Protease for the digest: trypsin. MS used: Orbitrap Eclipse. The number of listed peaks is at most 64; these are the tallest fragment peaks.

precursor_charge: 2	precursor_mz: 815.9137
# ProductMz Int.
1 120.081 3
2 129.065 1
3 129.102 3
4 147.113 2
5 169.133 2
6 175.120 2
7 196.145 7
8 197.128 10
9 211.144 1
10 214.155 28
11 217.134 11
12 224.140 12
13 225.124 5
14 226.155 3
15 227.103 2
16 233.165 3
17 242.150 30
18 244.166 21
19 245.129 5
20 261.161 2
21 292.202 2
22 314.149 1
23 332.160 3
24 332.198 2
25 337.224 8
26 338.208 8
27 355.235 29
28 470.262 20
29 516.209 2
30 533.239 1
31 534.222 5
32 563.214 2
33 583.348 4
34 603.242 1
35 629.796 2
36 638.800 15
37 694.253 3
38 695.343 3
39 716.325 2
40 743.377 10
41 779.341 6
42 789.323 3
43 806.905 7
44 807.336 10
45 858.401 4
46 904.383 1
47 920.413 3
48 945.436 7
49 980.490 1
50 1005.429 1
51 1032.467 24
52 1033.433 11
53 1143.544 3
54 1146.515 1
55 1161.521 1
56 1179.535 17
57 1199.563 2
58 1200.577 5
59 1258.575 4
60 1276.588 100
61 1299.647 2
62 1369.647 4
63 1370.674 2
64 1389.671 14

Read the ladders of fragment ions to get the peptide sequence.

A precursor at m/z 815.9137 with charge 2+ means a neutral mass of 1629.813 Da.

y ions read from the C-terminal end; the starting point is water plus a proton (19.018):
y1 147.113: +128.095 = K
y2 244.166: +97.053 = P
y4 470.262: +226.096 = a gap consistent with E + P
y5 583.348: +113.086 = L/I
y6 743.377: +160.029 = C(+57.02)
y7 858.401: +115.024 = D
y8 945.436: +87.035 = S
y9 1032.467: +87.031 = S
y10 1179.535: +147.068 = F
y11 1276.588: +97.053 = P
y12 1389.671: +113.083 = L/I
Step from the final y ion to the whole peptide (MH+): 241.15 = a gap consistent with L/I + Q

b ladder, starting at 1.007 for a proton, read from the N-terminus:
b2 242.150: +241.143 = a gap consistent with L/I + Q
b3 355.235: +113.085 = L/I

Together the steps give (241.143 Da)LPFSSDC[Carbamidomethyl]L(226.096 Da)PK, with each open stretch written as its mass. Mass does not tell L from I, so L stands for either.

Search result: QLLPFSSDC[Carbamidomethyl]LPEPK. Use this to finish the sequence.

241.143 = QL (calculated 241.143)
226.096 = PE (calculated 226.095)
The peptide's calculated mass is 1629.807 Da.

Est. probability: 99%
Fragment matches: 120.081 F immonium | 129.102 y1-H2O | 147.113 y1 | 211.144 int. LP | 214.155 a2 | 217.134 int. PF-CO | 224.140 b2-H2O | 225.124 b2-NH3 | 226.155 y2-H2O | 227.103 int. PE | 242.150 b2 | 244.166 y2 | 245.129 int. PF | 314.149 int. PFS-H2O | 332.160 int. PFS | 337.224 b3-H2O | 338.208 b3-NH3 | 355.235 b3 | 470.262 y4 | 534.222 int. PFSSD | 583.348 y5 | 629.796 y11-H2O++ | 638.800 y11++ | 694.253 int. PFSSDC[Carbamidomethyl] | 695.343 y12++ | 743.377 y6 | 806.905 precursor-H2O++ | 858.401 y7 | 945.436 y8 | 1032.467 y9 | 1143.544 b10-H2O | 1161.521 y10-H2O | 1179.535 y10 | 1258.575 y11-H2O | 1276.588 y11 | 1369.647 b12-H2O | 1389.671 y12